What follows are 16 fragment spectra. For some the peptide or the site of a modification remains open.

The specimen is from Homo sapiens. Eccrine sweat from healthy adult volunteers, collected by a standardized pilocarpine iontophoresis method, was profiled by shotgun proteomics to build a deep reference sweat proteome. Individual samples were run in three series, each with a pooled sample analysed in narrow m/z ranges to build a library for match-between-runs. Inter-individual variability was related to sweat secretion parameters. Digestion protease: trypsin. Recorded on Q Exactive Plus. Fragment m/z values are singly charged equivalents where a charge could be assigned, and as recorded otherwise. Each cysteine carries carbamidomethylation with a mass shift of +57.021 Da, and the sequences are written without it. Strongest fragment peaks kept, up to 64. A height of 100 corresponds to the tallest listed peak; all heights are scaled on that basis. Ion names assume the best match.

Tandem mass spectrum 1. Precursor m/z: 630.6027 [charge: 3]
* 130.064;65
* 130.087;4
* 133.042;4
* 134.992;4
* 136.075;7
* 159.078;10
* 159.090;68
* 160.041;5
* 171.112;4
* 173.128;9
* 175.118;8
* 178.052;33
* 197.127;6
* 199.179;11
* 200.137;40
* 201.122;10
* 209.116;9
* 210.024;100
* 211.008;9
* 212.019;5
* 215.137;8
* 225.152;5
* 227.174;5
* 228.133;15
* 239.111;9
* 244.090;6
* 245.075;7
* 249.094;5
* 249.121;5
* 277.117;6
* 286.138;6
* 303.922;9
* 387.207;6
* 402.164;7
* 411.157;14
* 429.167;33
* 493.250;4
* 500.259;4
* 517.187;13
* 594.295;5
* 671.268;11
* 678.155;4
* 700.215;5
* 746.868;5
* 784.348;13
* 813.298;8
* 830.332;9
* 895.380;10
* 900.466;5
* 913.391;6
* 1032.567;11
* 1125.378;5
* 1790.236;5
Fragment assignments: 159.090 imm(W); 171.112 b2; 286.138 b3; 411.157 y4-18; 429.167 y4; 493.250 INQH internal; 671.268 y6; 784.348 y7; 813.298 b7-17; 830.332 b7; 895.380 y8-18; 913.391 y8
Proposed peptide: LGDEDNWFEINQHTGD - probable, 90%

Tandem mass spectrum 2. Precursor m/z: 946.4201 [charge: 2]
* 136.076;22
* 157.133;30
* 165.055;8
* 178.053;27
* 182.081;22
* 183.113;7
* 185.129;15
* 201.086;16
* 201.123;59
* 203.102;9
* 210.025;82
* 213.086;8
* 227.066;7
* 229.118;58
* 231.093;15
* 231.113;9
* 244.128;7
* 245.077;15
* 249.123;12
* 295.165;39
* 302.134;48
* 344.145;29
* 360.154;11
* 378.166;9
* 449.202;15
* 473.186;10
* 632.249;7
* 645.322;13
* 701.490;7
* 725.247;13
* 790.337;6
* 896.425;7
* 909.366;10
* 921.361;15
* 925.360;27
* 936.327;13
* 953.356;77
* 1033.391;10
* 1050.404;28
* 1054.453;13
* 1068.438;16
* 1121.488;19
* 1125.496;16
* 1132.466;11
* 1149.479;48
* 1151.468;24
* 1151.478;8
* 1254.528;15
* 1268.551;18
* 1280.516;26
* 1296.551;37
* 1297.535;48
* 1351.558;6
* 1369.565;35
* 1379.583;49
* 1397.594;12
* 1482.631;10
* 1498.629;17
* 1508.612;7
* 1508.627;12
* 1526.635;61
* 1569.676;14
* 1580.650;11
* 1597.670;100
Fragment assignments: 136.076 imm(Y); 157.133 AI-28 internal; 182.081 y1; 185.129 AI internal; 201.086 EA internal; 201.123 a2; 227.066 ED-18 internal; 229.118 b2; 231.113 FT-18 internal; 245.077 ED internal; 249.123 FT internal; 295.165 y2; 302.134 TEA internal; 344.145 b3; 360.154 FTE-18 internal; 378.166 FTE internal; 449.202 FTEA internal; 473.186 b4; 645.322 PVFTEA internal; 790.337 b14-18^2; 925.360 a8; 936.327 b8-17; 953.356 b8; 1033.391 b9-17; 1050.404 b9; 1121.488 a10; 1149.479 b10; 1268.551 a11; 1296.551 b11; 1379.583 b12-18; 1397.594 b12; 1508.627 b13-18; 1526.635 b13; 1569.676 a14; 1580.650 b14-17; 1597.670 b14
Proposed peptide: VEDENDNHPVFTEAIY - secure, 99%

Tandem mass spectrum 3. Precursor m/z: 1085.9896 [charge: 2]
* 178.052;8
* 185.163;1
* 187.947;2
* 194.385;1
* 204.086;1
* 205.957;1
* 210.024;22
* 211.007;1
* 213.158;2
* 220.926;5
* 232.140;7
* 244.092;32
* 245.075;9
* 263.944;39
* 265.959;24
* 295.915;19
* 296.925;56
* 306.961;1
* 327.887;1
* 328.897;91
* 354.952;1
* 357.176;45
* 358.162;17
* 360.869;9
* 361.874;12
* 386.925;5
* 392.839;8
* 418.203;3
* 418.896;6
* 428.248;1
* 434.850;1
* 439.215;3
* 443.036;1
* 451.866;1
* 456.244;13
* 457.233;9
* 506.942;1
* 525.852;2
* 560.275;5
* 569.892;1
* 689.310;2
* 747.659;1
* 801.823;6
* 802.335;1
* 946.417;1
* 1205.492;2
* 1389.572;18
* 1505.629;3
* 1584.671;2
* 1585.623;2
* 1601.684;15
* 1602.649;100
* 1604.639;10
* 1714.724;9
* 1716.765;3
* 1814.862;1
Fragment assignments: 232.140 y2; 244.092 b2; 357.176 b3; 418.203 y4; 428.248 a4; 439.215 b4-17; 456.244 b4; 560.275 y6; 801.823 y15^2; 946.417 y9; 1585.623 y15-17; 1602.649 y15
Proposed peptide: DQLVIPDGQ[+0.9840]EEEQEAAGEGR - outside chance, 20%; else DQLVIPDGQEEEQ[+0.9840]EAAGEGR - outside chance, 10%
The doubt is over which residue is modified.

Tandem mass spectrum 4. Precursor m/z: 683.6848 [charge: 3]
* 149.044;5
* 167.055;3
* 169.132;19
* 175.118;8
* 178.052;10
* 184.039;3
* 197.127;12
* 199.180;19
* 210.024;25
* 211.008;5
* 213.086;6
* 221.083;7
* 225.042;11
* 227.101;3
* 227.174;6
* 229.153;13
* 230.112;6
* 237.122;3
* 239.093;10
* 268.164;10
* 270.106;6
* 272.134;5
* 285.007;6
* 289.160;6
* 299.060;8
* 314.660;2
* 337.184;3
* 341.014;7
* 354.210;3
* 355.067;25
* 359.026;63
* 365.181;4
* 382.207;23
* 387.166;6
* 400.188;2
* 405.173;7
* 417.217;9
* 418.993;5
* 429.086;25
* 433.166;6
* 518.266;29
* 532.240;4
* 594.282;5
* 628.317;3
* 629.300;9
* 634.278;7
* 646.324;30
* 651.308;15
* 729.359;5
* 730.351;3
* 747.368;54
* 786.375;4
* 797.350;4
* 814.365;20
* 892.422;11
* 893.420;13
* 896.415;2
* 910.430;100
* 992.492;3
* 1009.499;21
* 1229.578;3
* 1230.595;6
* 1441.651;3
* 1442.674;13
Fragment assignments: 169.132 PV-28 internal; 175.118 y1; 197.127 PV internal; 199.180 a2; 213.086 PD internal; 227.174 b2; 230.112 TQ internal; 268.164 PVA internal; 270.106 PDG internal; 272.134 y2-17; 289.160 y2; 314.660 y5-18^2; 365.181 y6-18^2; 382.207 PVAN internal; 400.188 y3-17; 417.217 y3; 433.166 PDGY internal; 518.266 y4; 532.240 PDGYV internal; 594.282 PVANPD internal; 628.317 y5-18; 629.300 y5-17; 646.324 y5; 729.359 y6-18; 730.351 y6-17; 747.368 y6; 892.422 y7-18; 910.430 y7; 1009.499 y8; 1229.578 y10; 1441.651 y12
Proposed peptide: LLPVANPDGYVYTQTQNR - secure, 99%

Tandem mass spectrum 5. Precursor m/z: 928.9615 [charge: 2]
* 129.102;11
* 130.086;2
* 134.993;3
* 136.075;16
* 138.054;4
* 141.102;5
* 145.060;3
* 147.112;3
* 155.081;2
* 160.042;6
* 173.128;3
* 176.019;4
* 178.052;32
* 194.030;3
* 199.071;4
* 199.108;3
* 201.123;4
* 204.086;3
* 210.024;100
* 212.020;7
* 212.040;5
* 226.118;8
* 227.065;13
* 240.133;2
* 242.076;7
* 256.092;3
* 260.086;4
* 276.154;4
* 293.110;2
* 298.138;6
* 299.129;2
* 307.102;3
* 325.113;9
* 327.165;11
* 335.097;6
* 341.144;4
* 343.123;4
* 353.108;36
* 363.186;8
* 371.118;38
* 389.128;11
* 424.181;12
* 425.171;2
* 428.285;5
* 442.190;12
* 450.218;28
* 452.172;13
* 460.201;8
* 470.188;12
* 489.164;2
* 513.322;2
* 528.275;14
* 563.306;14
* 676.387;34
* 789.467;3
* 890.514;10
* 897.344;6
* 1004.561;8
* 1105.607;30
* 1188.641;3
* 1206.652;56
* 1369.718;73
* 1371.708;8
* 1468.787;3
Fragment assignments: 129.102 y1-18; 130.086 y1-17; 136.075 imm(Y); 145.060 GS internal; 147.112 y1; 173.128 LS-28 internal; 201.123 LS internal; 227.065 b2-18; 242.076 DGS-18 internal; 260.086 DGS internal; 276.154 y2; 363.186 y3; 371.118 b4-18; 389.128 b4; 450.218 y4; 470.188 b5-18; 563.306 y5; 676.387 y6; 789.467 y7; 890.514 y8; 1004.561 y9; 1105.607 y10; 1188.641 y11-18; 1206.652 y11; 1369.718 y12; 1468.787 y13
Proposed peptide: EDGSVYTTNTILLSSEK - secure, 99%

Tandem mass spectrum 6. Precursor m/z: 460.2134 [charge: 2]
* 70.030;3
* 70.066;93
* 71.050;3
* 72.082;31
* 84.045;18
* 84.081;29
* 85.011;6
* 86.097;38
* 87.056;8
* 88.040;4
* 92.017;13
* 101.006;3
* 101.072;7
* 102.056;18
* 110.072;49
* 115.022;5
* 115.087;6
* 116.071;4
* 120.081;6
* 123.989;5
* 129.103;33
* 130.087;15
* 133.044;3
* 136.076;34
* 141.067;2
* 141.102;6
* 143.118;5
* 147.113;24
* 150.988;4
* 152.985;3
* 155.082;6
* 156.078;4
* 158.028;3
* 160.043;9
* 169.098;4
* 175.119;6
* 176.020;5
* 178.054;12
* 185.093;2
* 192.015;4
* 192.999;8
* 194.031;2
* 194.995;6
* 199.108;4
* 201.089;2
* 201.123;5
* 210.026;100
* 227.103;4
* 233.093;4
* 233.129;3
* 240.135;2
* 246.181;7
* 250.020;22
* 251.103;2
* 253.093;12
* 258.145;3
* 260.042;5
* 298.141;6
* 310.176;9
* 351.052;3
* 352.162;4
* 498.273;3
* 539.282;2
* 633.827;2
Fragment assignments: none
Proposed peptide: unidentified

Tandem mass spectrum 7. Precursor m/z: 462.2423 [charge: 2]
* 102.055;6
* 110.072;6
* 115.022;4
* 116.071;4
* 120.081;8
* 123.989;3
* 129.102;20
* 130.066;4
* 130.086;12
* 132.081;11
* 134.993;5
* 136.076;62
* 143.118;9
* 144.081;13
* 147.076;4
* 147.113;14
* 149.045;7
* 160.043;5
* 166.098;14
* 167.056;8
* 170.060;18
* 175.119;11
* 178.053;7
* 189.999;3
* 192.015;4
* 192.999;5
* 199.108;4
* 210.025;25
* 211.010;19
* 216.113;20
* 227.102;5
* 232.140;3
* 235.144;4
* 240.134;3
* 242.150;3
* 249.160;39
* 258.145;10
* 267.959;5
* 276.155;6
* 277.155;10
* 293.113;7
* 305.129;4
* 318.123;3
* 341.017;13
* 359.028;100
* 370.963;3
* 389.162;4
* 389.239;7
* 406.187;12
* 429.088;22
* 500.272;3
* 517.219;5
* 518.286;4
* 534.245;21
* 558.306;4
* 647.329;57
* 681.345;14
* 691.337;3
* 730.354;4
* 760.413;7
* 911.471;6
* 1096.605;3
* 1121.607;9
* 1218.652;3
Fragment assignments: 136.076 imm(Y); 175.119 y1; 249.160 a2; 277.155 b2; 318.123 y2-17; 389.162 y3-17; 406.187 y3; 517.219 y4-17; 534.245 y4; 647.329 y5; 760.413 y6
Proposed peptide: YIIQACR - secure, 99%

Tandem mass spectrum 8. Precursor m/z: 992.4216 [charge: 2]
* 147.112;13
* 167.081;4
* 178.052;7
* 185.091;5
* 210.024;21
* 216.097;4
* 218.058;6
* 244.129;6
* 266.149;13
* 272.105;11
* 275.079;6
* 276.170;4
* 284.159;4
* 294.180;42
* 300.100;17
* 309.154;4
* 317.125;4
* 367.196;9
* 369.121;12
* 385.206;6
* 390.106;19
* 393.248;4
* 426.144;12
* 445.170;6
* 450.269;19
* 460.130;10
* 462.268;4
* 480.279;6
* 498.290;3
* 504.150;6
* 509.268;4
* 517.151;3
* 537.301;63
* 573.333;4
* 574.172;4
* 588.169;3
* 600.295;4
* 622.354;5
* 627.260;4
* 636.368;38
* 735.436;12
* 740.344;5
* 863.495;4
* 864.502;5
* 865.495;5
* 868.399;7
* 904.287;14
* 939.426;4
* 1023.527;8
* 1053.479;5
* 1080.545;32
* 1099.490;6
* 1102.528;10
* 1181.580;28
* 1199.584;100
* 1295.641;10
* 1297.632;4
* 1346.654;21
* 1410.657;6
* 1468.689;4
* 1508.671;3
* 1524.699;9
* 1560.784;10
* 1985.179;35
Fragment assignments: none
Proposed peptide: no reliable match

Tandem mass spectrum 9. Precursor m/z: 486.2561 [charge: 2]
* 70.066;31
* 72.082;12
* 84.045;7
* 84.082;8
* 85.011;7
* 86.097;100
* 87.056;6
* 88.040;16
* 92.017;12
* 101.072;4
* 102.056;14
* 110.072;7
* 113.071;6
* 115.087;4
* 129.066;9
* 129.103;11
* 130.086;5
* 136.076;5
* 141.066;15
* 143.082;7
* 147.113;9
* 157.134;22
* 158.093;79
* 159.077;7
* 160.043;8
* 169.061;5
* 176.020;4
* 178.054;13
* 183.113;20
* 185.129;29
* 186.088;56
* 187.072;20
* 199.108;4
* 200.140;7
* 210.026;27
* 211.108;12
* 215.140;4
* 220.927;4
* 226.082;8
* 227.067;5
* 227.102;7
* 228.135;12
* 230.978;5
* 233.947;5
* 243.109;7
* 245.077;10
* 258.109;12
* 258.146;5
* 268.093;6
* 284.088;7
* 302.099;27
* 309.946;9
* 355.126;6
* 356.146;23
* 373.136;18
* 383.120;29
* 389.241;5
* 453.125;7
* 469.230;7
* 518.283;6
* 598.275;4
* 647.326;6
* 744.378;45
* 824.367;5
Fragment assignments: 70.066 imm(P); 84.045 imm(E-18); 84.082 imm(K-17); 86.097 imm(L/I); 87.056 imm(N); 102.056 imm(E); 129.103 y1-18; 130.086 y1-17; 147.113 y1; 200.140 a2; 211.108 b2-17; 228.135 b2; 258.146 y2-18; 356.146 PEE internal; 389.241 y3; 469.230 PEEI internal; 518.283 y4; 598.275 PEEIE internal; 647.326 y5; 744.378 y6
Proposed peptide: LNPEEIEK - probable, 90%

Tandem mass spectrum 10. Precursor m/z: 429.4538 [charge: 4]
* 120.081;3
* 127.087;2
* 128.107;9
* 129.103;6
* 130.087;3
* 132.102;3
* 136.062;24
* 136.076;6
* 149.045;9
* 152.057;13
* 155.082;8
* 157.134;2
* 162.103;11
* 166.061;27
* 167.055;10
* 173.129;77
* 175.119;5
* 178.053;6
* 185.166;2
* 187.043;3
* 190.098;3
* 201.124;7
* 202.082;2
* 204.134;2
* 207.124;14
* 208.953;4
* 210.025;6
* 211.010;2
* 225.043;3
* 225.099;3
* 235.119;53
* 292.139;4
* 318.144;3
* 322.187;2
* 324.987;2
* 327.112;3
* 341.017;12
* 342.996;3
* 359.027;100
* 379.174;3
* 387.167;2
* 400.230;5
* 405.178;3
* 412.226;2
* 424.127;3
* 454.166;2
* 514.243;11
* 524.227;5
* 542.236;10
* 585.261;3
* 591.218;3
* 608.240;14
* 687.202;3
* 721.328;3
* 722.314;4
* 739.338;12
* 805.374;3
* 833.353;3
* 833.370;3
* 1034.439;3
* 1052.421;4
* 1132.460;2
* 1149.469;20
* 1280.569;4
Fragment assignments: 132.102 y1; 136.076 imm(Y); 173.129 a2; 201.124 b2; 292.139 HPG internal; 318.144 PGY internal; 379.174 SHPG internal; 405.178 PGYS internal; 454.166 HSND internal; 542.236 PGYSH internal; 585.261 y5; 608.240 PGHSND internal; 721.328 y7-18; 722.314 y7-17; 739.338 y7; 805.374 y15-18^2; 1280.569 y12
Proposed peptide: SIPHPGYSHPGHSNDL - favoured, 80%

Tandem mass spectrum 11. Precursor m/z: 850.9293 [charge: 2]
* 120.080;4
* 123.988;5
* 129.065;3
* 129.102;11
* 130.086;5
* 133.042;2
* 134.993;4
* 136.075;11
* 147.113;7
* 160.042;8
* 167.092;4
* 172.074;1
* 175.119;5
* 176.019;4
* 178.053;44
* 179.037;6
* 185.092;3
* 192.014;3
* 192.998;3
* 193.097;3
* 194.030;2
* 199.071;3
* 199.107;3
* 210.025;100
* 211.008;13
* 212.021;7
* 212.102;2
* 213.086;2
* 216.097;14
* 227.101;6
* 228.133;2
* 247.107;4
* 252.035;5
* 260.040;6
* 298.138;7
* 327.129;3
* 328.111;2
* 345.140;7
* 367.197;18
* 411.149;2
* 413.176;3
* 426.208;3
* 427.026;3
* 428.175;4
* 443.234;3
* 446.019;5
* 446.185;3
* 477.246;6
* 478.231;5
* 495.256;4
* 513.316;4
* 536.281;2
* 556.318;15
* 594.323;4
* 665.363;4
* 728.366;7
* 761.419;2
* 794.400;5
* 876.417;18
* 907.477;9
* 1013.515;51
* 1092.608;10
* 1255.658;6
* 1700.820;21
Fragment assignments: none
Proposed peptide: unassigned

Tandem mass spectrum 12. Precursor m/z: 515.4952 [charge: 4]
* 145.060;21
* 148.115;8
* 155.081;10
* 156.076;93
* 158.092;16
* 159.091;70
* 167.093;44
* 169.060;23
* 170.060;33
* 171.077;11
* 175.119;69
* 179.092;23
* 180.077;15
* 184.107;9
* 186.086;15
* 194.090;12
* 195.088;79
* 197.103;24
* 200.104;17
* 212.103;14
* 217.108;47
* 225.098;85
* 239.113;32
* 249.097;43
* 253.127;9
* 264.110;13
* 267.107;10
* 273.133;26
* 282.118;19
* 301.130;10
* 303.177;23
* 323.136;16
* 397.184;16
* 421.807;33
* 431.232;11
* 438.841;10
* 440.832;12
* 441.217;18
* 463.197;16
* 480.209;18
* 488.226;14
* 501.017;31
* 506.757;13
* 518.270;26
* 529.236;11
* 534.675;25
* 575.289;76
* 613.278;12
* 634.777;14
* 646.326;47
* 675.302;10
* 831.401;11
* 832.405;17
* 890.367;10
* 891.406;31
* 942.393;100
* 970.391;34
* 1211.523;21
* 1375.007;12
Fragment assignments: 158.092 y1-17; 159.091 imm(W); 175.119 y1; 264.110 GSH-18 internal; 282.118 GSH internal; 303.177 y2; 431.232 y3; 518.270 y4; 575.289 y5; 634.777 b12-17^2; 646.326 y6; 831.401 y8; 1211.523 b11-17
Proposed peptide: WGSHTHSGHIQGQAGSQQR - probable, 90%

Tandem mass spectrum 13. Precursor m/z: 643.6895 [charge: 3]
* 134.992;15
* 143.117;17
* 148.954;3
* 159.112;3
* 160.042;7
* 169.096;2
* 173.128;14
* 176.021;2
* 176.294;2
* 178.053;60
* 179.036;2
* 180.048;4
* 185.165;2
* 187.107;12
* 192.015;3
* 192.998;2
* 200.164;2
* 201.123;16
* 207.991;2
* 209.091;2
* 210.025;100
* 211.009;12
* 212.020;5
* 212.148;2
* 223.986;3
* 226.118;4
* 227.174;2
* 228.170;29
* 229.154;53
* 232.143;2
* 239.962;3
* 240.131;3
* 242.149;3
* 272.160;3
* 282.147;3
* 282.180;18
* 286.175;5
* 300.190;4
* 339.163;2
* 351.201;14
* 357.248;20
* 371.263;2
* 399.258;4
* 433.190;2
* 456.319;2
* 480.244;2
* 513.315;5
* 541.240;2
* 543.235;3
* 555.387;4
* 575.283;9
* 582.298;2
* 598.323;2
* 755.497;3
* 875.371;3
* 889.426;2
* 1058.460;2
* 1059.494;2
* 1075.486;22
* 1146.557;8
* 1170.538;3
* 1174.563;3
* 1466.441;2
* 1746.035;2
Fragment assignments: 173.128 a2; 201.123 b2; 229.154 y2; 282.180 VLS-18 internal; 286.175 SVV internal; 300.190 VLS internal; 357.248 y3; 399.258 VLSV internal; 456.319 y4; 555.387 y5; 755.497 y7; 889.426 b8; 1058.460 b10-17; 1075.486 b10; 1146.557 a11; 1174.563 b11
Proposed peptide: ISTDKETNEGVLSVVKPL - probable, 90%

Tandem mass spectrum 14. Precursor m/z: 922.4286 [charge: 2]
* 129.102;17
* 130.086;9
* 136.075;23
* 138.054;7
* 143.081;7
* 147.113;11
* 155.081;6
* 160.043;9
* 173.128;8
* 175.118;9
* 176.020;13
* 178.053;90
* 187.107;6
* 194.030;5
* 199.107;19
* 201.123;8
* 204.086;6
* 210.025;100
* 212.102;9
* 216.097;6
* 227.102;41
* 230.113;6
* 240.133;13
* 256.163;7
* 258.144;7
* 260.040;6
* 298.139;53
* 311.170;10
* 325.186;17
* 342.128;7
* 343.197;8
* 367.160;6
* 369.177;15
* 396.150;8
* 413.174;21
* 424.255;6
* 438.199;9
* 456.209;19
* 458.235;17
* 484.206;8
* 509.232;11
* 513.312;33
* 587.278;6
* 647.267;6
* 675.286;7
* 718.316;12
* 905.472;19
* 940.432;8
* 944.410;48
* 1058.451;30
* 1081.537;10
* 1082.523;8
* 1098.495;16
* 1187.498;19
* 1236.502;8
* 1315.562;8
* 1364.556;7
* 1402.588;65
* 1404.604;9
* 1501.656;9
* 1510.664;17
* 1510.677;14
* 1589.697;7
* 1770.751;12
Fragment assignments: 143.081 b2; 175.118 y1; 256.163 b3; 325.186 b4-18; 343.197 b4; 424.255 b5-18; 458.235 y4; 587.278 y5; 718.316 y6; 944.410 y8; 1058.451 y9; 1187.498 y10; 1315.562 y11; 1402.588 y12; 1501.656 y13
Proposed peptide: AALSVSQENPEMEGPER - secure, 99%

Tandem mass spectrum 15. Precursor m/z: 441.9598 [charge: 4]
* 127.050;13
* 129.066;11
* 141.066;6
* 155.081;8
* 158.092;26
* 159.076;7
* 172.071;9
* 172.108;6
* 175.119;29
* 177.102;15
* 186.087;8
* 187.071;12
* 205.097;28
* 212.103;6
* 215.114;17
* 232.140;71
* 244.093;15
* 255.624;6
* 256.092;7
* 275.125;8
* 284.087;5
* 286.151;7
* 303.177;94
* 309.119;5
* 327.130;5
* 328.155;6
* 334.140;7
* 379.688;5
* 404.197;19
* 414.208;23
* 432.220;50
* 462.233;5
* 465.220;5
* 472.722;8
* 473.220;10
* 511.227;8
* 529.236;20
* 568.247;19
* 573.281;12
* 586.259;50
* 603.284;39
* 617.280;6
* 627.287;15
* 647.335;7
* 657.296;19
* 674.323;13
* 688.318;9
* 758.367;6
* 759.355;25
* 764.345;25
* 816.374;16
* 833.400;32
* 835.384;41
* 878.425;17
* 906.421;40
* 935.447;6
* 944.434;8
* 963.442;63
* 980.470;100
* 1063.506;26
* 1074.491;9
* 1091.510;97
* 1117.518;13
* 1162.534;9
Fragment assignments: 129.066 AG internal; 158.092 y1-17; 159.076 GQ[+0.9840]-28 internal; 172.071 GN internal; 175.119 y1; 177.102 a2; 186.087 GQ internal; 187.071 GQ[+0.9840] internal; 205.097 b2; 215.114 y2-17; 232.140 y2; 244.093 NE internal; 275.125 HH internal; 286.151 y3-17; 303.177 y3; 334.140 b3; 414.208 y4-18; 432.220 y4; 473.220 b10-18^2; 529.236 y5-17; 586.259 y6-17; 603.284 y6; 627.287 b6; 657.296 y7-17; 674.323 y7; 764.345 b7; 835.384 b8; 878.425 a9; 906.421 b9; 935.447 a10; 963.442 b10; 1063.506 a11; 1091.510 b11; 1162.534 b12
Proposed peptide: FGQ[+0.9840]GVHHAAGQAGNEAGR - secure, 98%

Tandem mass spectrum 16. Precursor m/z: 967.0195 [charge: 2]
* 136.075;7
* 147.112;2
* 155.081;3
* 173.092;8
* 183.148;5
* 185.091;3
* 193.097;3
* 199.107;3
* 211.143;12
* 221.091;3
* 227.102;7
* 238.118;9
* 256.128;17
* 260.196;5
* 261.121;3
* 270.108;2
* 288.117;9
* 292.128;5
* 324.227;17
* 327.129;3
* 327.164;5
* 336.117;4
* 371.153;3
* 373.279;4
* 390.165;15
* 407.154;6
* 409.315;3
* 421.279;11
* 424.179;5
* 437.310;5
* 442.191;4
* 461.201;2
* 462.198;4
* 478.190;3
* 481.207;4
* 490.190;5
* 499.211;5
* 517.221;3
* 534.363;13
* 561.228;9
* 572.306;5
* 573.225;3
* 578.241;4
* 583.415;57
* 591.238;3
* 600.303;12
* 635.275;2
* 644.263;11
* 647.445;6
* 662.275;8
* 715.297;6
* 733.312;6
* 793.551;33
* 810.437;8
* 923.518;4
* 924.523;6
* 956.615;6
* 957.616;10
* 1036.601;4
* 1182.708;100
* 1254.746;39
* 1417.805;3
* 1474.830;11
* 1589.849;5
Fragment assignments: 136.075 imm(Y); 147.112 y1; 155.081 b2-18; 173.092 b2; 183.148 PL-28 internal; 193.097 GY-28 internal; 199.107 PE-28 internal; 211.143 PL internal; 221.091 GY internal; 227.102 PE internal; 256.128 b3-18; 260.196 y2; 261.121 YP internal; 270.108 TAD-18 internal; 288.117 TAD internal; 292.128 GYA internal; 324.227 LPL internal; 327.164 b4-18; 336.117 DGY internal; 373.279 y3; 390.165 PEY internal; 407.154 ADGY internal; 421.279 PLPL internal; 437.310 LPLI internal; 442.191 b5-18; 461.201 YAPE internal; 499.211 b6-18; 517.221 b6; 534.363 PLPLI internal; 583.415 y5; 600.303 PEYPL internal; 647.445 PLPLII internal; 662.275 b7-18; 733.312 b8-18; 793.551 y7; 956.615 y8; 1182.708 y10
Proposed peptide: ATTADGYAPEYPLPLIIK - secure, 99%